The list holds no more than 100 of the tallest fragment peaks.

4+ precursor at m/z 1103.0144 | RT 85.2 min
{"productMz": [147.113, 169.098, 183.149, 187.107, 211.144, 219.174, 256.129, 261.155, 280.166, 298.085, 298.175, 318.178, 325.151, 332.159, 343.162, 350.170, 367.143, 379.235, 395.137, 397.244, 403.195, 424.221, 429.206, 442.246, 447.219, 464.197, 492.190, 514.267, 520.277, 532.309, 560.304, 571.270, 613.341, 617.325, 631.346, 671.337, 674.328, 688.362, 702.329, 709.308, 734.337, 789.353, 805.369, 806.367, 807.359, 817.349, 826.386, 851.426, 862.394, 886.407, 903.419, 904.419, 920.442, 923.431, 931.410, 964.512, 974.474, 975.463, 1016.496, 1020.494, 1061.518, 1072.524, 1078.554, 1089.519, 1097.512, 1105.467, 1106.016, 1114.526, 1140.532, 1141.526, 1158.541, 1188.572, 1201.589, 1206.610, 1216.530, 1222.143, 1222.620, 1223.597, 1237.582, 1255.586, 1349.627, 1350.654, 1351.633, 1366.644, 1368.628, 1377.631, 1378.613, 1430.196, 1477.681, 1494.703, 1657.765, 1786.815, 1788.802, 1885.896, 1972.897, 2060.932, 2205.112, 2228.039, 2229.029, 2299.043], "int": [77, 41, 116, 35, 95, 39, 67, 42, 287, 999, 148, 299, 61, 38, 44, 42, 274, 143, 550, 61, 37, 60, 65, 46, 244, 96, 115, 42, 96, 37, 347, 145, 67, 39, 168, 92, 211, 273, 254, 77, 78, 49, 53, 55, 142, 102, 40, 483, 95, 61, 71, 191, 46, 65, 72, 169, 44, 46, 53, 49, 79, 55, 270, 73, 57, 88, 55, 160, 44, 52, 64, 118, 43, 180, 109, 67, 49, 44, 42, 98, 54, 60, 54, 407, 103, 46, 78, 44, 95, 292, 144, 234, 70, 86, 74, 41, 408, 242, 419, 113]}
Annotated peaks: 147.113 (y1 +K), 261.155 (y2 +N), 318.178 (y3 +G), 447.219 (y4 +E), 560.304 (y5 +L), 688.362 (y6 +Q), 851.426 (y7 +Y), 964.512 (y8 +L), 1078.554 (y9 +N), 1206.610 (y10 +Q), 1366.644 (y11 +C[+57.0215]), 1494.703 (y12 +Q), 1657.765 (y13 +Y), 1786.815 (y14 +E), 1885.896 (y15 +V), 1972.897 (y16 +S), 2228.039 (y19 +PAS), 1114.526 (y19++), 298.085 (b3 +C[+39.9949]GP), 395.137 (b4 +P), 492.190 (b5 +P), 702.329 (b7 +PI), 817.349 (b8 +D), 1216.530 (b12), 429.206 (y4-H2O), 671.337 (y6-NH3), 1061.518 (y9-NH3), 1349.627 (y11-NH3), 1477.681 (y12-NH3), 1106.016 (y19-NH3++), 1141.526 (y20-NH3++), 367.143 (a4), 464.197 (a5), 674.328 (a7), 169.098 (internal AP), 183.149 (internal PI-CO), 187.107 (internal SV), 211.144 (internal PI), 256.129 (internal PAS), 280.166 (internal PLS-H2O), 298.175 (internal PLS), 332.159 (internal SFP), 343.162 (internal IDN), 350.170 (internal SVY), 397.244 (internal PLSV), 403.195 (internal YAPA), 520.277 (internal PPPID), 571.270 (internal PASSVE), 631.346 (internal PLSVYA), 2229.029 (y19 isotope)
Top candidate: C[+39.9949]GPPPPIDNGDITSFPLSVYAPASSVEYQC[+57.0215]QNLYQLEGNK (0.70); or other (0.30)
Neutral mass: 4408.028 Da

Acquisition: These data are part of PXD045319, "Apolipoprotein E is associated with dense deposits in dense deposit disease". The material is from Homo sapiens. Peptides were generated by digestion with trypsin.